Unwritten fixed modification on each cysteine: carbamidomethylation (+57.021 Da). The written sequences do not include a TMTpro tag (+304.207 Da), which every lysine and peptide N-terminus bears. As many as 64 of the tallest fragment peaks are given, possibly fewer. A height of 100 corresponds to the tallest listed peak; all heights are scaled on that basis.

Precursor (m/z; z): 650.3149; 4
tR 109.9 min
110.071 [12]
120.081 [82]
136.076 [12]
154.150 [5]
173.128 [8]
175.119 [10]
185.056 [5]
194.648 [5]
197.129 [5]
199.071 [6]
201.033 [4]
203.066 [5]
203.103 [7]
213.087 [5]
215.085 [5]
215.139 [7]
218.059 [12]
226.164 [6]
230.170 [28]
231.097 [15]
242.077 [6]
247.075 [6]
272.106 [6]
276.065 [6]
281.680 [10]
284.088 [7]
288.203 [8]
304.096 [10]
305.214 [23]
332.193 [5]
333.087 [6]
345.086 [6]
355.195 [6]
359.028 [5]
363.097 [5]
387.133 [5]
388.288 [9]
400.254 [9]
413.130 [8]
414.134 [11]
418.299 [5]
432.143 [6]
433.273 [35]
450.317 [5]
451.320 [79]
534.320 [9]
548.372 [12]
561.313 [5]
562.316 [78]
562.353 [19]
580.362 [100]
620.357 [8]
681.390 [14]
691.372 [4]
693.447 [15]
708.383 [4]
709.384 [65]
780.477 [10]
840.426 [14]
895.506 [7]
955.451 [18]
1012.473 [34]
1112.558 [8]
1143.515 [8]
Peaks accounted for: 580.362: y2; 120.081: Imm-F; 451.320: y1; 562.316: b2; 709.384: b3; 433.273: b1; 1012.473: b6; 305.214: cleaved tag; 562.353: y2-H2O; 955.451: b5; 231.097: int(TE); 693.447: y3; 681.390: a3; 840.426: b4; 218.059: int(GC); 304.096: int(MDG); 780.477: y4; 281.680: y2-H2O++; 534.320: a2; 1143.515: b7; 1112.558: y7; 203.103: int(TE-CO); 895.506: y5; 333.087: int(GCD); 276.065: int(CD); 345.086: int(CDS-H2O); 226.164: y1++; 247.075: int(MD); 213.087: int(TE-H2O); 363.097: int(CDS); 185.056: int(DS-H2O); 203.066: int(DS); 691.372: b3-H2O
Peptide call: QEFMDGMTELGCDSIEK - 99%
Modifications: only the fixed ones; Chemical formula: C97[13C]14H178N22[15N]4O38S3; Calculated monoisotopic mass: 2597.2309 Da; Error: -0.1 ppm; Intensity explained: 75%; Backbone bonds with an ion: 13 of 16

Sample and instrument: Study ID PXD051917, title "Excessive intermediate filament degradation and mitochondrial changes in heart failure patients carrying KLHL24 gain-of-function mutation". Origin (species): Homo sapiens. enzyme=trypsin. Instrument used: Orbitrap Exploris 480. Fragmentation used: HCD.